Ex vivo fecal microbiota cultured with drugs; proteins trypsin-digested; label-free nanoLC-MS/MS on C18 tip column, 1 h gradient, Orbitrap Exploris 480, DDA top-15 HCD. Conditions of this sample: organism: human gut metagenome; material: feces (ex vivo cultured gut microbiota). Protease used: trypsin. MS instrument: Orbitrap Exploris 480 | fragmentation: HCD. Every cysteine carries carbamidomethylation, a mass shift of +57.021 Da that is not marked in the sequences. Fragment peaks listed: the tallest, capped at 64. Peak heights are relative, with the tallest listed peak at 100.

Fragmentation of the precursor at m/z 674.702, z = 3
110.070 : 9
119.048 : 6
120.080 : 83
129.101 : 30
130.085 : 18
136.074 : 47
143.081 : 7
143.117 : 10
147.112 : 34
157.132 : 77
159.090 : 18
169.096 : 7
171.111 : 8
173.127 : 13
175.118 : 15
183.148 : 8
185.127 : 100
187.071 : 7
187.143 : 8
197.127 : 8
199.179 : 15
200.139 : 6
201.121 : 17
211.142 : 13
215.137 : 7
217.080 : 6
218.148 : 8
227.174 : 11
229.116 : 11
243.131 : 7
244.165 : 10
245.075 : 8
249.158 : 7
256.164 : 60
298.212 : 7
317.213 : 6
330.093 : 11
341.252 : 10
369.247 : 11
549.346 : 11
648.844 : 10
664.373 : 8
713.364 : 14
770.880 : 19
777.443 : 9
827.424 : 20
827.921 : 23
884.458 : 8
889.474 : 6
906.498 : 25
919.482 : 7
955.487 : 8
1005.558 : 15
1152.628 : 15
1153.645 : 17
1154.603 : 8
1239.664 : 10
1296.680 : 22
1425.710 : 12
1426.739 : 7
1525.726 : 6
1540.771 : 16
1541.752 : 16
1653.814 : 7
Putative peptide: IAALLDEGSFVELDRFVK (high)
Modified residues: none | Molecular formula: C93H148N22O28 | Theoretical neutral mass: 2021.0833 Da | Explained intensity: 70% | Bond coverage: 14 of 17 | Observed mass: 2021.084 Da | Residues the ladder does not order: I1-A2, E12-L13, F16-V17
What each peak is: [(120.080, "immonium F"), (129.101, "y1-18"), (130.085, "y1-17"), (143.081, "internal-AA"), (147.112, "y1"), (157.132, "a2"), (185.127, "b2"), (187.071, "internal-EG"), (197.127, "y3^2"), (199.179, "internal-LL-28"), (201.121, "internal-LD-28"), (215.137, "internal-EL-28"), (217.080, "internal-DE-28"), (227.174, "internal-LL"), (229.116, "internal-LD"), (243.131, "internal-EL"), (245.075, "internal-DE"), (256.164, "b3"), (298.212, "internal-ALL"), (341.252, "a4"), (369.247, "b4"), (549.346, "y4"), (648.844, "y11^2"), (664.373, "y5"), (713.364, "y12^2"), (770.880, "y13^2"), (827.424, "y14^2"), (827.921, "y14^2 isotope"), (889.474, "y7-17"), (906.498, "y7"), (919.482, "y16^2"), (1005.558, "y8"), (1152.628, "y9"), (1239.664, "y10"), (1296.680, "y11")]